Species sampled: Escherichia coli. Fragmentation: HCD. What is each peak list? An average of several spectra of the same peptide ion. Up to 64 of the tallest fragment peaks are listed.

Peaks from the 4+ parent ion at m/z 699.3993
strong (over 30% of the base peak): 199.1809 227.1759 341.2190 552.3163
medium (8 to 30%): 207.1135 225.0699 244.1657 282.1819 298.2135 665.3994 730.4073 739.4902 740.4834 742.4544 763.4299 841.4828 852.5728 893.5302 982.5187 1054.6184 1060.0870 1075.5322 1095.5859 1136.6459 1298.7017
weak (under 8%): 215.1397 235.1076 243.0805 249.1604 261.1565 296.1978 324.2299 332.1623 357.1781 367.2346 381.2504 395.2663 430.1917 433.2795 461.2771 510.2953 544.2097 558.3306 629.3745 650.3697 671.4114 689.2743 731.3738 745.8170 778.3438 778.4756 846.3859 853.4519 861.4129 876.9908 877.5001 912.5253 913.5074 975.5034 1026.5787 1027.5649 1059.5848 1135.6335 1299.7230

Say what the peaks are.
244.1657 [y2 +PK], 341.2190 [y3 +P], 552.3163 [y5 +PN], 665.3994 [y6 +L], 778.4756 [y7 +L], 877.5001 [y15++], 227.1759 [b2 +LI], 298.2135 [b3 +A], 461.2771 [b4 +Y], 558.3306 [b5 +P], 671.4114 [b6 +I], 742.4544 [b7 +A], 199.1809 [a2], 433.2795 [a4], 207.1135 [int. AY-CO], 235.1076 [int. AY], 282.1819 [int. PIA], 324.2299 [int. LLP], 332.1623 [int. AYP], 381.2504 [int. PIAV], 510.2953 [int. PIAVE]

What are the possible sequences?
LIAYPIAVEALSLIY(no)NKDLLPNPPK
Match confidence: 99%

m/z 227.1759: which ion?
You are looking at b2 at m/z 227.1759, which corresponds to the first 2 residues (LI), charge 1+.

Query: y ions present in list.
y2, y3, y5, y6, y7 and y15.